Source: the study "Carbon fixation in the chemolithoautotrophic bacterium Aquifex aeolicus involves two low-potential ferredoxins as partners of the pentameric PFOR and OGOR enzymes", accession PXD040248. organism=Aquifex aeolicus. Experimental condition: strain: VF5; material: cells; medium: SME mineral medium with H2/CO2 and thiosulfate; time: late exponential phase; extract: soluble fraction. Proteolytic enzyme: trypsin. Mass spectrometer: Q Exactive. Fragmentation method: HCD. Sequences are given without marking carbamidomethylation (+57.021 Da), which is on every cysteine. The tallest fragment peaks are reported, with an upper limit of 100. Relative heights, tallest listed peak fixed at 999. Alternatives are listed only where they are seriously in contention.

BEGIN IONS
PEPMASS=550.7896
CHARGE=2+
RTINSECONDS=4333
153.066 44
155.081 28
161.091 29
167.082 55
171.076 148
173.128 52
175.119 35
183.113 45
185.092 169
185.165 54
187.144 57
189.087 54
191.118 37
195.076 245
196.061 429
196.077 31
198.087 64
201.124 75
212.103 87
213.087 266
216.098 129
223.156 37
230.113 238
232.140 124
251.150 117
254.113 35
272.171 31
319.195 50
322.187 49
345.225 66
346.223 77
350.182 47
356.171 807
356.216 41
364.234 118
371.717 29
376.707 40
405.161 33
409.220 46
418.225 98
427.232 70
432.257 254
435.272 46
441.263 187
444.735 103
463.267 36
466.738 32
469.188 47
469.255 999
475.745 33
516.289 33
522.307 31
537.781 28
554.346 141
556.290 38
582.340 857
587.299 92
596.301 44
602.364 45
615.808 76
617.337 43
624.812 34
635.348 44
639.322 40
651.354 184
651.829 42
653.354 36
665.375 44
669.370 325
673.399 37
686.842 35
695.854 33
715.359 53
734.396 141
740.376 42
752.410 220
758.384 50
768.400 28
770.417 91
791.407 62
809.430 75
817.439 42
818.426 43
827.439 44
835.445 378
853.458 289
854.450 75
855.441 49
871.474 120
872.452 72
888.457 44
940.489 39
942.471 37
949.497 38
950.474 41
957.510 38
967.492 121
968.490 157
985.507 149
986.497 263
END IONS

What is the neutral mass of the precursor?
1099.565 Da, found by subtracting 1.00728 from the m/z and multiplying the difference by 2.

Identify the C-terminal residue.
P = proline.

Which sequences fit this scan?
FAHLISTTNP
Reliability: 99%
Could also be: -

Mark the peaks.
ST-28 internal (161.091), ST-18 internal (171.076), IS-28 internal (173.128), IS-18 internal (183.113), ST internal (189.087), a2 (191.118), TN-18 internal (198.087), IS internal (201.124), y2-18 (212.103), y2-17 (213.087), TN internal (216.098), HL-28 internal (223.156), y2 (230.113), HL internal (251.150), AHL internal (322.187), b3 (356.171), HLI internal (364.234), b7-18^2 (376.707), b8-18^2 (427.232), AHLI internal (435.272), a4 (441.263), b4 (469.255), a5 (554.346), b5 (582.340), b6-18 (651.354), b6 (669.370), b7-18 (752.410), b7 (770.417), b8-18 (853.458), b8 (871.474), a9 (957.510), b9-18 (967.492), b9-17 (968.490), b9 (985.507)